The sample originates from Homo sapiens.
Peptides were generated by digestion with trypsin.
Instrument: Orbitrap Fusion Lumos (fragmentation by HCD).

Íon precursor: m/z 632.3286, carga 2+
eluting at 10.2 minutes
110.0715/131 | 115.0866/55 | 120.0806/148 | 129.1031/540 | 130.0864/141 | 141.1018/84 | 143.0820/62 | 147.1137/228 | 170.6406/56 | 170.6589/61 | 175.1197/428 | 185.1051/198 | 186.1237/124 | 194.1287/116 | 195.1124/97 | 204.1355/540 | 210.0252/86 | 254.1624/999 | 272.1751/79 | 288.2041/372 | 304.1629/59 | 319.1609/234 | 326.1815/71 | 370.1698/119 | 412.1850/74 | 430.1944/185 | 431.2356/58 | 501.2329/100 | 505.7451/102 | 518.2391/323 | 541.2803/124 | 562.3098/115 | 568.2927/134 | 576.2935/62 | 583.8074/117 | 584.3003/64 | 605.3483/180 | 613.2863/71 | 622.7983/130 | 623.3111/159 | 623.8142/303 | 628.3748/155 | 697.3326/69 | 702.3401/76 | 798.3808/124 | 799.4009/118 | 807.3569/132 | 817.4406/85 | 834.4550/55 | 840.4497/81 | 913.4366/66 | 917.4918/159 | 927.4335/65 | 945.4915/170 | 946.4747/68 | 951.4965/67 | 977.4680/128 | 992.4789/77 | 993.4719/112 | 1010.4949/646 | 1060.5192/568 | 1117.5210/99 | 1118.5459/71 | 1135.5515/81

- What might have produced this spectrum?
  {"PRPPNAPSQDGK": 0.99}

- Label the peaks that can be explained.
  129.1031 = y(1)-H2O; 130.0864 = y(1)-NH3; 147.1137 = y(1); 186.1237 = y(2)-H2O; 195.1124 = internal PP; 204.1355 = y(2); 254.1624 = b(2); 319.1609 = y(3); 370.1698 = internal NAPS; 430.1944 = y(4)-NH3; 431.2356 = b(4)-NH3; 505.7451 = y(10)²⁺; 562.3098 = b(5); 583.8074 = y(11)²⁺; 613.2863 = y(6)-H2O; 623.3111 = p-H2O²⁺; 623.8142 = p-NH3²⁺; 702.3401 = y(7); 798.3808 = y(8)-H2O; 817.4406 = b(8); 913.4366 = y(9); 917.4918 = a(9); 945.4915 = b(9); 992.4789 = y(10)-H2O; 993.4719 = y(10)-NH3; 1010.4949 = y(10); 1060.5192 = b(10); 1117.5210 = b(11)

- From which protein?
  Y-box-binding protein 3 (YBX3, P16989), residues 339 to 350.

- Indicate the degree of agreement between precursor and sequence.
  The calculated m/z comes out at 632.3257, for an error of +4.7 ppm.

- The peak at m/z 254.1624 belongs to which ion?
  The ion b(2) gives the peak at m/z 254.1624; it corresponds to the first 2 residues (PR), charge 1+.

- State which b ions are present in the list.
  b2, b5, b8, b9, b10 and b11.